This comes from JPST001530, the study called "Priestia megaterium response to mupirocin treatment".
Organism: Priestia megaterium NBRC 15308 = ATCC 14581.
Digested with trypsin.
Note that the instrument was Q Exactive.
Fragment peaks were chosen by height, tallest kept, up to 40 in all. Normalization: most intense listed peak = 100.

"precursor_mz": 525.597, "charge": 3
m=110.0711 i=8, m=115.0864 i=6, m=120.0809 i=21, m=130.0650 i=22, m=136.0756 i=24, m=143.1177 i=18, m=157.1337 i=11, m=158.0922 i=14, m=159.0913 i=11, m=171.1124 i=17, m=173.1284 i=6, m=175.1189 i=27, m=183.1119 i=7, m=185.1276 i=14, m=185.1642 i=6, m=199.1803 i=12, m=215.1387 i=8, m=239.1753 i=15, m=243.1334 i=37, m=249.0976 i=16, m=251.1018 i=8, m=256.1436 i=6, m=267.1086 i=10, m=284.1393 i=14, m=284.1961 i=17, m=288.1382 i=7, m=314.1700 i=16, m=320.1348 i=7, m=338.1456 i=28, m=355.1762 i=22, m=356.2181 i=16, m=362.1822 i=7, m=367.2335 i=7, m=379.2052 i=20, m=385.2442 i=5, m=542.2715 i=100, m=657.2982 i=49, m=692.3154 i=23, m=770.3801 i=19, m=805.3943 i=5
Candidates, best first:
* EHAPWALLDYGFR (0.99)
Modifications: none
Elemental formula: C75H103N19O19
Monoisotopic mass: 1573.7678 Da
Bonds covered: 8 of 12
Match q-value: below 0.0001
Protein: 3-isopropylmalate dehydratase small subunit (leuD, A0A0B6AMU1)
Location: 84-96
Precursor neutral mass: 1573.769 Da
Stretches of unproven order: E1-H2, P4-A6, G11-F12
Annotated peaks: 542.2715 = y4; 657.2982 = y5; 338.1456 = b3; 175.1189 = y1; 136.0756 = immonium Y; 692.3154 = b6; 355.1762 = int(APW); 120.0809 = immonium F; 379.2052 = y3; 770.3801 = y6; 249.0976 = b2-H2O; 185.1276 = int(AL); 158.0922 = y1-NH3; 284.1393 = int(PW); 157.1337 = int(AL-CO); 159.0913 = immonium W; 267.1086 = b2; 110.0711 = immonium H; 320.1348 = b3-H2O; 362.1822 = y3-NH3; 256.1436 = int(PW-CO); 805.3943 = b7